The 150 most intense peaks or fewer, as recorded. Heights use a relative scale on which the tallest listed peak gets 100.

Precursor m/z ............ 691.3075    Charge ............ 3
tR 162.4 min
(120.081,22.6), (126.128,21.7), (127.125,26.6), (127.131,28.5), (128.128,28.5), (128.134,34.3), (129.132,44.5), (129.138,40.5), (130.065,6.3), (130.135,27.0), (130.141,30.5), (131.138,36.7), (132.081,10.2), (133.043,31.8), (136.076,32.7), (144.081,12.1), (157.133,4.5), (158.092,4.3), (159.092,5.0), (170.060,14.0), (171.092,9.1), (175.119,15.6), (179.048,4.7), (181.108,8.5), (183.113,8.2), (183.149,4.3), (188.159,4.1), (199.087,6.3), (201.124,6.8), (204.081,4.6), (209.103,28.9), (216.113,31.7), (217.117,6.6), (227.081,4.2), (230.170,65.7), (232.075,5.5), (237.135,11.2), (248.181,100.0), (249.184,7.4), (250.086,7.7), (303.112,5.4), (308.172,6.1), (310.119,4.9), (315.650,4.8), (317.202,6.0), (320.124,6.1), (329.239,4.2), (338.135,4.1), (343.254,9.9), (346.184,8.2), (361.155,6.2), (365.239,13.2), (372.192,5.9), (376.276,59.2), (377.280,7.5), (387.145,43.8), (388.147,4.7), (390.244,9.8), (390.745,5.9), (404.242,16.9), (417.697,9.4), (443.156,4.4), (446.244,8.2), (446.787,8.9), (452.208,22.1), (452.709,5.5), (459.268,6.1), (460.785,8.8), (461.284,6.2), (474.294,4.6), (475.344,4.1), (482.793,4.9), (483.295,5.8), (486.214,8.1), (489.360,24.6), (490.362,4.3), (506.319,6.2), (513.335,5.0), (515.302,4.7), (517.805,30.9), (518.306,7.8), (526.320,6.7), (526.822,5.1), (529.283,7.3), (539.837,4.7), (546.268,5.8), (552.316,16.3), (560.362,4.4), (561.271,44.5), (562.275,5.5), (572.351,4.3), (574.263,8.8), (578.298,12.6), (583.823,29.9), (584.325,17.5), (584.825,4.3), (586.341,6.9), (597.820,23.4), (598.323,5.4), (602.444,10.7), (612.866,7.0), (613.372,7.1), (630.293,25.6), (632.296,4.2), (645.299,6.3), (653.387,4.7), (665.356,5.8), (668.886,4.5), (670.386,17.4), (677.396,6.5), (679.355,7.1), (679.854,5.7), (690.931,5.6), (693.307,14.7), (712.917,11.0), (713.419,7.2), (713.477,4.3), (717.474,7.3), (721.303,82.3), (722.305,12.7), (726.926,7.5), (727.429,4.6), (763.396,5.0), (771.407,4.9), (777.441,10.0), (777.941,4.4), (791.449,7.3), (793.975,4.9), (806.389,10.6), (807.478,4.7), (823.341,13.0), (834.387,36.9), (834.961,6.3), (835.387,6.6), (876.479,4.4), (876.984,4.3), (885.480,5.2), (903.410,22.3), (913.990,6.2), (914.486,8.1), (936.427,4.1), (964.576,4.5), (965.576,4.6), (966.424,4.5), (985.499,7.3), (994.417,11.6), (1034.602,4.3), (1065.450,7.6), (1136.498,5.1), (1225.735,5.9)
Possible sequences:
  [+229.1629]-SEDC[+57.0215]LC[+57.0215]AALSSYVHAC[+57.0215] | high
Modifications: a TMT 6/10/11-plex tag on the N-terminus, carbamidomethylation on C4, carbamidomethylation on C6 and carbamidomethylation on C16
Molecular formula: C82[13C]4H135N22[15N]O30S3
Mass error: -0.2 ppm
Bonds covered: 13 of 15
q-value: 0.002
Measured neutral mass: 2070.901 Da
Peptide ends: one end was not made by the enzyme
Residues whose order the peaks leave open: S10-Y12
Assignments: 126.128 (reporter ion), 127.125 (reporter ion), 127.131 (reporter ion), 128.128 (reporter ion), 128.134 (reporter ion), 129.132 (reporter ion), 129.138 (reporter ion), 130.135 (reporter ion), 130.141 (reporter ion), 131.138 (reporter ion), 133.043 (immonium C(cam)), 136.076 (immonium Y), 179.048 (y1), 230.170 (tag ion), 232.075 (y2-H2O), 250.086 (y2), 303.112 (int. C[+57.0215]AA), 308.172 (int. VHA), 317.202 (b1), 320.124 (int. SSY-H2O), 338.135 (int. SSY), 387.145 (y3), 388.147 (y3 iso1), 446.244 (b2), 486.214 (y4), 561.271 (b3), 562.275 (b3 iso1), 693.307 (a4), 721.303 (b4), 722.305 (b4 iso1), 806.389 (a5), 823.341 (y7), 834.387 (b5), 835.387 (b5 iso1), 936.427 (y8), 966.424 (a6), 994.417 (b6), 1065.450 (b7), 1136.498 (b8)

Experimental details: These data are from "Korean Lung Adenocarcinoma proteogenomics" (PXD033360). Sample species: Homo sapiens. Experimental condition: material: lung tissue; clinical group: never-smoker lung adenocarcinoma without EGFR or ALK alteration; extract: tryptic peptides, high-pH reversed-phase fraction, global proteome; fraction: 8. Protease for the digest: trypsin. The instrument in this experiment was Q Exactive; ions were fragmented by HCD.